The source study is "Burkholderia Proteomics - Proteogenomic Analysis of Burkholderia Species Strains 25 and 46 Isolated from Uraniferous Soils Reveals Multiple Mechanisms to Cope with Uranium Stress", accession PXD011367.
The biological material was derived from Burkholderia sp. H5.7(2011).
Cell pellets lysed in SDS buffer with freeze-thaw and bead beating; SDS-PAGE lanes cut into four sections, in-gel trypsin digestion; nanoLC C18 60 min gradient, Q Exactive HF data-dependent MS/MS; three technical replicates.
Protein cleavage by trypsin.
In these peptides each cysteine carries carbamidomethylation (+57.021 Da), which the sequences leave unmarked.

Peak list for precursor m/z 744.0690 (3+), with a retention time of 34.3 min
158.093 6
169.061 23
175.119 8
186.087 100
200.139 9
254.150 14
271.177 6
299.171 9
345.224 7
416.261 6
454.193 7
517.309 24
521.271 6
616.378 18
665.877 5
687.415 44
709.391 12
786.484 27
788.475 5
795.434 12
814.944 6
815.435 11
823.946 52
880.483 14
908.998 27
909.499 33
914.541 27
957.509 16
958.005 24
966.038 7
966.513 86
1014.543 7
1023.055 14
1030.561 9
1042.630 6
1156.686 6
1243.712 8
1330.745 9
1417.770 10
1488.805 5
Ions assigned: a2 = 158.093, b2-NH3 = 169.061, y1 = 175.119, b2 = 186.087, a3 = 271.177, b3 = 299.171, y3 = 345.224, y4 = 416.261, y5 = 517.309, y6 = 616.378, y13(2+) = 665.877, y7 = 687.415, y14(2+) = 709.391, y8 = 786.484, y16(2+) = 795.434, y17-H2O(2+) = 814.944, y17-NH3(2+) = 815.435, y17(2+) = 823.946, y18(2+) = 880.483, y19(2+) = 908.998, y19(2+) 13C = 909.499, y9 = 914.541, y20-NH3(2+) = 957.509, y20-NH3(2+) 13C = 958.005, y10 = 1042.630, y11 = 1156.686, y12 = 1243.712, y13 = 1330.745, y14 = 1417.770, y15 = 1488.805
Assignment: ANINGLGTASSSNKQVAVTAGLR picked at isotope +1, probability 90%
PTMs: none | Bond coverage: 20 of 22 | Precursor neutral mass: 2229.185 Da (M+1 peak)